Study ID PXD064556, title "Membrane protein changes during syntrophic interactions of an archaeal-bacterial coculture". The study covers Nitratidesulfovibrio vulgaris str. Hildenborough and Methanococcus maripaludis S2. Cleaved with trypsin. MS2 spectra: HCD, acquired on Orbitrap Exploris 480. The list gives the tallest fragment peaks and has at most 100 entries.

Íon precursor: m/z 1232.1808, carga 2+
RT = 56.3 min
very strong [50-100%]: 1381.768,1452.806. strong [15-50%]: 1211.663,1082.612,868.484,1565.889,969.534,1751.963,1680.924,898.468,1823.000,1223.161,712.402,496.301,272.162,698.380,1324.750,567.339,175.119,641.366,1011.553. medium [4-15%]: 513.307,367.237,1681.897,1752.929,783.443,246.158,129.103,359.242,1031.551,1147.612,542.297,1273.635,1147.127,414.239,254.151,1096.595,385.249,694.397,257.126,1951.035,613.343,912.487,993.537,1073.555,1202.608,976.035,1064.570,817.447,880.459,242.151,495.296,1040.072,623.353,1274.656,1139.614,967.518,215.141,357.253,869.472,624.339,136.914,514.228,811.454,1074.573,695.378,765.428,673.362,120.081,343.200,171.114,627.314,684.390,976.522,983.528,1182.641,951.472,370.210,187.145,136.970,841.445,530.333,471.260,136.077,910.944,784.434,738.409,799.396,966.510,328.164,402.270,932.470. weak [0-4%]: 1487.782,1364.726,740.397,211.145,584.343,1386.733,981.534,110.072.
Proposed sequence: VATLQQAADLAGLELTGLMAHLAR
Est. probability: 0.99
Next best: -
Matched intensity: 79%
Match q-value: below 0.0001
From protein: Sensory box protein (DVU_2590, Q728L3)
Organism: Nitratidesulfovibrio vulgaris
Order not shown by the fragments: none
Assigned peaks:
imm. H	110.072
b2	171.114
y1	175.119
int. TL-CO	187.145
int. TL	215.141
int. LQ	242.151
y2	246.158
b3-H2O	254.151
int. QQ	257.126
b3	272.162
int. QQA	328.164
int. TLQ	343.200
a4	357.253
y3	359.242
b4-H2O	367.237
int. LQQ	370.210
b4	385.249
int. ATLQ	414.239
int. TLQQ	471.260
b5-H2O	495.296
y4	496.301
b5	513.307
y5	567.339
b6-H2O	623.353
b6-NH3	624.339
b6	641.366
b7-H2O	694.397
b7-NH3	695.378
y6	698.380
b7	712.402
b8-H2O	765.428
b8	783.443
y7	811.454
y8	868.484
b9-H2O	880.459
b9	898.468
y19-NH3²⁺	967.518
y9	969.534
y19²⁺	976.035
b10-H2O	993.537
b10	1011.553
y20-NH3²⁺	1031.551
y20²⁺	1040.072
b11-H2O	1064.570
y10	1082.612
y21²⁺	1096.595
b12	1139.614
y22²⁺	1147.127
y23²⁺	1182.641
y11	1211.663
parent-H2O²⁺	1223.161
y12	1324.750
b14-NH3	1364.726
y13	1381.768
y14	1452.806
y15	1565.889
y16	1680.924
y17	1751.963
y18	1823.000
y19	1951.035